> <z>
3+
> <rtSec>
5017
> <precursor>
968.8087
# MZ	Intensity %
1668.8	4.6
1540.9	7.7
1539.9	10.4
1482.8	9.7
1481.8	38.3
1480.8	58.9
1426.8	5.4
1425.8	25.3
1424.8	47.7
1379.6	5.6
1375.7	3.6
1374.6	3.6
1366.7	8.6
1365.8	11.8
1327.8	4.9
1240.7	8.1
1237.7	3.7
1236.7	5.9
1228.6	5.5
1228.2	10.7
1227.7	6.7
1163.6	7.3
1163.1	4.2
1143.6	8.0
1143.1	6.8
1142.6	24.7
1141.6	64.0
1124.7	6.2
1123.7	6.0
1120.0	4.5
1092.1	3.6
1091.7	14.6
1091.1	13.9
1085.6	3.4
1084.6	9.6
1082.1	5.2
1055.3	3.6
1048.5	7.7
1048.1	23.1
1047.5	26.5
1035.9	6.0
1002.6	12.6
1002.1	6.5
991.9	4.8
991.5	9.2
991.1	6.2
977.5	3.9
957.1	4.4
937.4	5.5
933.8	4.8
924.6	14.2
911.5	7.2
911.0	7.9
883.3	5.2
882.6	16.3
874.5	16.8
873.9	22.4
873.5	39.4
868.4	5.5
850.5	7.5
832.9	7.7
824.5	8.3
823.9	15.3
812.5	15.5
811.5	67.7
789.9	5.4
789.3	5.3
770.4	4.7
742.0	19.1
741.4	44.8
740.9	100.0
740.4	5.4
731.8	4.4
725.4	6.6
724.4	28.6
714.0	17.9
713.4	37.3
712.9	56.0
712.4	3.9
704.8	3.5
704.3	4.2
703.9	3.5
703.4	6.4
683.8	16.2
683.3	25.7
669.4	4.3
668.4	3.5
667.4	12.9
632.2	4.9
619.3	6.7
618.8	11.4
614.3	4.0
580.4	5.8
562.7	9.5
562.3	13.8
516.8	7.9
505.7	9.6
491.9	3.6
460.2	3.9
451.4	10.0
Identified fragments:
451.4  y1 +K[TMTpro]
580.4  y2 +E
667.4  y3 +S
724.4  y4 +G
811.5  y5 +S
924.6  y6 +I
1084.6  y7 +C[Carbamidomethyl]
1141.6  y8 +G
1240.7  y9 +V
1327.8  y10 +S
1424.8  y11 +P
712.9  y11(2+)
1539.9  y12 +D
770.4  y12(2+)
1668.8  y13 +E
703.4  b3 +[TMTpro]-TC[Carbamidomethyl]H
850.5  b4 +F
505.7  b5(2+) +C[Carbamidomethyl]
562.3  b6(2+) +L
1236.7  b7 +L
618.8  b7(2+)
1365.8  b8 +E
683.3  b8(2+)
1480.8  b9 +D
740.9  b9(2+)
789.3  b10(2+) +P
832.9  b11(2+) +S
911.0  b13(2+) +VG
991.1  b14(2+) +C[Carbamidomethyl]
1047.5  b15(2+) +I
1091.1  b16(2+) +S
1163.1  b18(2+) +GS
1227.7  b19(2+) +E
823.9  b11-18(2+)
873.5  b12-18(2+)
882.6  b12(2+) or y14-18(2+)
668.4  y3 M+1
725.4  y4 M+1
812.5  y5 M+1
1085.6  y7 M+1
1142.6  y8 M+1
1237.7  b7 M+1
1366.7  b8 M+1
1425.8  y11 M+1
1481.8  b9 M+1
1540.9  y12 M+1
Proposed peptide: [TMTpro]-TC[Carbamidomethyl]HFC[Carbamidomethyl]LLEDPSVGC[Carbamidomethyl]ISGSEK[TMTpro], probability 0.99
Chemical formula: C111[13C]14H200N28[15N]4O40S3
Calculated mass: 2903.4113 Da
Precursor mass error: -2.4 ppm
Explained intensity: 65%
Observed mass: 2903.404 Da

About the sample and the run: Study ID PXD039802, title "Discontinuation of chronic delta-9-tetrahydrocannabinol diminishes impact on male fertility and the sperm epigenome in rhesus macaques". Sampled organism(s): Macaca mulatta. The protease here was trypsin. The mass spectrometer used for acquisition was Orbitrap Fusion. Fragments were measured at unit resolution, so match them within 0.5 m/z.